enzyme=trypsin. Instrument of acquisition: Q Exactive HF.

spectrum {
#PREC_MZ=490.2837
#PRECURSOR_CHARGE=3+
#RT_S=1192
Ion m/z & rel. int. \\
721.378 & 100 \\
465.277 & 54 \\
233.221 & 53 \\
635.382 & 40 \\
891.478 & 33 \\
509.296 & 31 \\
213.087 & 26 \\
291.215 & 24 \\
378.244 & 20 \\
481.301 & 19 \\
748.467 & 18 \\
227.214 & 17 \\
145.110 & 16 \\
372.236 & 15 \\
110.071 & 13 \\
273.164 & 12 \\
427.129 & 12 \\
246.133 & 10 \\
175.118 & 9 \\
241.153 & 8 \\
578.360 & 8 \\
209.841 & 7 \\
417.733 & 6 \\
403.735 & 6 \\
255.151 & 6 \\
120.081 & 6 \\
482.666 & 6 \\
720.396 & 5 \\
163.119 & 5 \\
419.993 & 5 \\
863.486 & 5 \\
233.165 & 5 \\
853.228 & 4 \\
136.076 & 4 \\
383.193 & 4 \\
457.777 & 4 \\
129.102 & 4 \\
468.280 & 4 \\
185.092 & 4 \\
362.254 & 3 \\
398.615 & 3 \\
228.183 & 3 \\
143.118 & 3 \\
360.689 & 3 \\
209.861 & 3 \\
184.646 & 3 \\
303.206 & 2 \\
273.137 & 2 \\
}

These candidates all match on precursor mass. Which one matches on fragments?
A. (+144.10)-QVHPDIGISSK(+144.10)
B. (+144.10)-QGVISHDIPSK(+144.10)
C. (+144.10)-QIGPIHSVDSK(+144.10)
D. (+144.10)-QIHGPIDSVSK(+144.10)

Answer: A, (+144.10)-QVHPDIGISSK(+144.10). How many b and y ions match? 14 for A, 3 for B, 3 for C and 3 for D.

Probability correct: 0.99
Ions assigned: 291.215 y(1); 378.244 y(2); 465.277 y(3); 578.360 y(4); 635.382 y(5); 748.467 y(6); 863.486 y(7); 273.164 b(1); 372.236 b(2); 509.296 b(3); 255.151 b(3) 2+; 721.378 b(5); 417.733 b(6) 2+; 891.478 b(7); 481.301 a(3); 185.092 int PD-CO; 213.087 int PD; 383.193 int PDIG; 110.071 immonium H; 145.110 tag ion